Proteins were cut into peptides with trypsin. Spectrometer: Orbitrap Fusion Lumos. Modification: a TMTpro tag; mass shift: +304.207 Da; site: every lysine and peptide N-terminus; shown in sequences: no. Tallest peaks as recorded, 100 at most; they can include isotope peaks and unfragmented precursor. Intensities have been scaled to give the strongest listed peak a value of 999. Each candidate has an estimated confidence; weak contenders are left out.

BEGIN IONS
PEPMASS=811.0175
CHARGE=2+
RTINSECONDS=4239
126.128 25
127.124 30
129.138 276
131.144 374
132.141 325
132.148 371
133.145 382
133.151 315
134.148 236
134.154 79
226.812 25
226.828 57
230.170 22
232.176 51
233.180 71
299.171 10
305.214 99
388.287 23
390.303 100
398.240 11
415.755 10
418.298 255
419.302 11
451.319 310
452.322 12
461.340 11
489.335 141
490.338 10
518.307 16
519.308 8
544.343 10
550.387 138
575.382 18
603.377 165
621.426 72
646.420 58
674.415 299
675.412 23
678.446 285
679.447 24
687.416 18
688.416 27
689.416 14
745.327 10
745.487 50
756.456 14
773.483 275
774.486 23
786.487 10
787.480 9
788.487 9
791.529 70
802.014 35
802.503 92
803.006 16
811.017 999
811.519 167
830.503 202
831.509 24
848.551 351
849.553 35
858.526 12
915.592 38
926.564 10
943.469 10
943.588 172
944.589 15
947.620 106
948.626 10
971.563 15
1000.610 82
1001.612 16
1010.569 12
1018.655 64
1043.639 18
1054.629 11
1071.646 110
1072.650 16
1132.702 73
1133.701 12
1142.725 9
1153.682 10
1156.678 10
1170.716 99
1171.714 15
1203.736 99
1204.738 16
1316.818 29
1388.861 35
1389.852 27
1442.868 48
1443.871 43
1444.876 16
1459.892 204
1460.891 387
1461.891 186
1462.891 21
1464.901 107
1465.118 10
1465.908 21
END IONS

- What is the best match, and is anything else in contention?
  1. LANAVGIGAVK | 0.99

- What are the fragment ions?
  - precursor(2+), 811.017
- reporter, 133.145
- reporter, 131.144
- reporter, 132.148
- y6, 848.551
- reporter, 132.141
- reporter, 133.151
- y1, 451.319
- b4, 674.415
- y4, 678.446
- reporter, 129.138
- b5, 773.483
- b1, 418.298
- reporter, 134.148
- b6, 830.503
- b7, 943.588
- precursor(2+) M+1, 811.519
- b3, 603.377
- b2, 489.335
- y2, 550.387
- b9, 1071.646
- y7, 947.620
- a1, 390.303
- y10, 1203.736
- cleaved tag, 305.214
- b10, 1170.716
- precursor-17(2+), 802.503
- b8, 1000.610
- reporter, 134.154
- y9, 1132.702
- y3, 621.426
- y5, 791.529
- y8, 1018.655
- a4, 646.420
- a5, 745.487
- a7, 915.592
- precursor-18(2+), 802.014
- y6 M+1, 849.553
- reporter, 127.124
- reporter, 126.128
- y4 M+1, 679.447
- b6 M+1, 831.509
- b5 M+1, 774.486
- b4 M+1, 675.412
- a3, 575.382
- precursor-17(2+) M+1, 803.006
- b9 M+1, 1072.650
- b8 M+1, 1001.612
- y10 M+1, 1204.738
- b7 M+1, 944.589
- b10 M+1, 1171.714
- b5-17, 756.456
- y9 M+1, 1133.701
- y1 M+1, 452.322
- b1 M+1, 419.302
- a2, 461.340
- b9-17, 1054.629
- b7-17, 926.564
- b10-17, 1153.682
- y7 M+1, 948.626
- internal GIGA, 299.171
- b2 M+1, 490.338
- a10, 1142.725

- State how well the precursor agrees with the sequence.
  Against the calculated m/z of 811.0183, the error is -0.9 ppm.

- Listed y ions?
  y1, y2, y3, y4, y5, y6, y7, y8, y9 and y10.

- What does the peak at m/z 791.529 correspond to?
  mz=791.529; ion=y5; description=the last 5 residues (IGAVK), charge 1+